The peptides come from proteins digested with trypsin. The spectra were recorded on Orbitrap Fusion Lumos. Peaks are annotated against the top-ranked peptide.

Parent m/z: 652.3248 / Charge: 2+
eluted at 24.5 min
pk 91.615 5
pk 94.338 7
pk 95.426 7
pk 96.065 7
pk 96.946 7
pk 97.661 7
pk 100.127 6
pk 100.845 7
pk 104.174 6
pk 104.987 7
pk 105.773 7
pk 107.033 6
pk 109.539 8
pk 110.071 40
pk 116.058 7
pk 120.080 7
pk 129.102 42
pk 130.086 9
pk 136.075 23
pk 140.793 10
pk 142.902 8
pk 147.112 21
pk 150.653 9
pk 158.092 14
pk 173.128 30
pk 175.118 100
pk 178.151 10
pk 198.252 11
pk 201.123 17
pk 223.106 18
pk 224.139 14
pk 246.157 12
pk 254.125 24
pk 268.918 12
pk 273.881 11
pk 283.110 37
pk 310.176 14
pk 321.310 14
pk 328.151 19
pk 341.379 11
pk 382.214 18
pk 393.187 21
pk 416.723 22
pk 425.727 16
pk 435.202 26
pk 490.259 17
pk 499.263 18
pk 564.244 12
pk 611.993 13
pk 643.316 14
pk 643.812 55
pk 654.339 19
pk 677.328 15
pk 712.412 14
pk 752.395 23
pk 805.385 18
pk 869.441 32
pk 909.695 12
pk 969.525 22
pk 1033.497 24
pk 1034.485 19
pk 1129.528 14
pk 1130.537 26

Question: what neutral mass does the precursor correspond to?
Subtract 1.00728 from the m/z and multiply the result by 2: 1302.635 Da.

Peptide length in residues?
10 amino acid residues.

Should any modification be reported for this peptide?
No, none to report.

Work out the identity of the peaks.
175.118 y1 +R; 435.202 y3 +ME; 564.244 y4 +E; 677.328 y5 +I; 805.385 y6 +Q; 1033.497 y8 +EV; 499.263 b4; 869.441 b7 +QIE; 1129.528 b9 +ME; 158.092 y1-NH3; 254.125 b2-NH3; 643.316 precursor-H2O^2; 643.812 precursor-NH3^2

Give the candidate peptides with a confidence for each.
NREVQIEMER
Posterior probability: 0.99

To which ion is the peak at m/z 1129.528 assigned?
m/z 1129.528 is identified as b9, representing the first 9 residues (NREVQIEME), charge 1+.

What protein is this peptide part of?
Glycosyl transferase (CUB97_02280, A0A2M8M7L8), residues 212 to 221 (other genes whose proteins hold it: 12).

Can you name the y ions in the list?
y1, y3, y4, y5, y6 and y8.